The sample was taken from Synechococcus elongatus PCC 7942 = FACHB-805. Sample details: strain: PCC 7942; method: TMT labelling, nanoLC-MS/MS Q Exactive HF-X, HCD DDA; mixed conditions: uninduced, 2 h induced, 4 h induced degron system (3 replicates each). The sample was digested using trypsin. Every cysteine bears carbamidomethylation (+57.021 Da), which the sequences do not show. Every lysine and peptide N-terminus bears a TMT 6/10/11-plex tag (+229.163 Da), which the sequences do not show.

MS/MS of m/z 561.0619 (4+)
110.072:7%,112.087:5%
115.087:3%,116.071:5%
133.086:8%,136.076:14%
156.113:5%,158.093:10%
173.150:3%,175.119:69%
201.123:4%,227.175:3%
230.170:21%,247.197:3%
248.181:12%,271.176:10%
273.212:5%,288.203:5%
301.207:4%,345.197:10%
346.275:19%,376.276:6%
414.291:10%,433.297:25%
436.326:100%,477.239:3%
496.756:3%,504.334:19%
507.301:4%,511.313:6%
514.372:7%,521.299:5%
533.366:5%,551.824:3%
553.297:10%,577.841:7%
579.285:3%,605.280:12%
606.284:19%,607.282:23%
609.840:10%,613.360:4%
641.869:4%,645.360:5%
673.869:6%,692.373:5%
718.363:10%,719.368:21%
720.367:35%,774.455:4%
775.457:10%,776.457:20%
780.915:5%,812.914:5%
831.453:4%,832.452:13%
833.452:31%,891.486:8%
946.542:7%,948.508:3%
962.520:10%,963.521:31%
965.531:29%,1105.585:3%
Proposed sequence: M(ox)RDAVSSLIAGYDLAGK (0.99)
Modifications: oxidation on M1; Molecular formula: C92[13C]8H167N23[15N]2O30S; Error: -2.5 ppm; Intensity explained: 20%; Cleavages seen: 10 of 16; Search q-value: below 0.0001; Protein match: Allophycocyanin, beta subunit (apcF, O50209); Species: Synechococcus elongatus; Measured neutral mass: 2240.218 Da; Order taken from the database: M1-A4, V5-S7, Y12-D13
What each peak is: 112.087 = immonium R-NH3, 136.076 = immonium Y, 230.170 = whole tag, 376.276 = y1+, 433.297 = y2+, 496.756 = b7++, 504.334 = y3+, 553.297 = b8++, 609.840 = b9++, 645.360 = b10++, 673.869 = b11++, 719.368 = b4+, 812.914 = b13++, 1105.585 = b8+
Probable second peptide in the scan: DMEIILR (2+, m/z 559.82): 175.119 = y1+, 288.203 = y2+, 514.372 = y4+, 605.280 = b3+, 718.363 = b4+, 774.455 = y6+, 831.453 = b5+